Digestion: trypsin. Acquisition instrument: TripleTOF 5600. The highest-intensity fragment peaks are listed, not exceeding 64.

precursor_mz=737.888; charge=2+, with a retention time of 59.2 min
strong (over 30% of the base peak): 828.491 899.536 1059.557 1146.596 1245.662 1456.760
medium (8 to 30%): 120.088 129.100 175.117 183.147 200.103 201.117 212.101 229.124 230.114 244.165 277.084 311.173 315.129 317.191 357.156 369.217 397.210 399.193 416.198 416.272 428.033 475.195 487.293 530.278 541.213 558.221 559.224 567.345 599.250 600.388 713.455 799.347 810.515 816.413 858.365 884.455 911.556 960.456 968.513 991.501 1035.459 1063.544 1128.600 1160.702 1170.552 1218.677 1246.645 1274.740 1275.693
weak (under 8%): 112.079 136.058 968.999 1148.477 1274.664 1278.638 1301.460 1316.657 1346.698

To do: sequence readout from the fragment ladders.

For precursor m/z 737.888 and charge 2+: neutral mass 1473.761 Da.

y series | from C-terminus | start H2O + H+ (19.018):
y1 175.117: +156.099 = R
y3 317.191: +142.074 = a mass that would fit A + A
y5 487.293: +170.102 = possibly A + V, or G + L/I (order not shown)
y6 600.388: +113.095 = L/I
y7 713.455: +113.067 = L/I
y8 828.491: +115.036 = D
y9 899.536: +71.045 = A
y10 1059.557: +160.021 = C(+57.02)
y11 1146.596: +87.039 = S
y12 1245.662: +99.066 = V
y13 1346.698: +101.036 = T
Spacing between the final y ion and MH+: 128.07 = Q

What the steps support is QTVSC(cam)ADLL[170.102][142.074]R; they leave the rest open. Leu and Ile weigh the same, so both are written L.

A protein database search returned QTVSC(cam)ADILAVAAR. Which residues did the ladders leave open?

170.102: AV, 170.106 by calculation
142.074: AA, 142.074 by calculation
The whole peptide comes to 1473.761 Da, against 1473.761 measured.

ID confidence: confident
Identified fragments:
  175.117 y1
  212.101 b2-H2O
  230.114 b2
  311.173 b3-H2O
  317.191 y3
  399.193 b4-NH3
  487.293 y5
  530.278 y10++
  559.224 b5-NH3
  600.388 y6
  713.455 y7
  828.491 y8
  858.365 b8-NH3
  899.536 y9
  1059.557 y10
  1128.600 y11-H2O
  1146.596 y11
  1245.662 y12
  1346.698 y13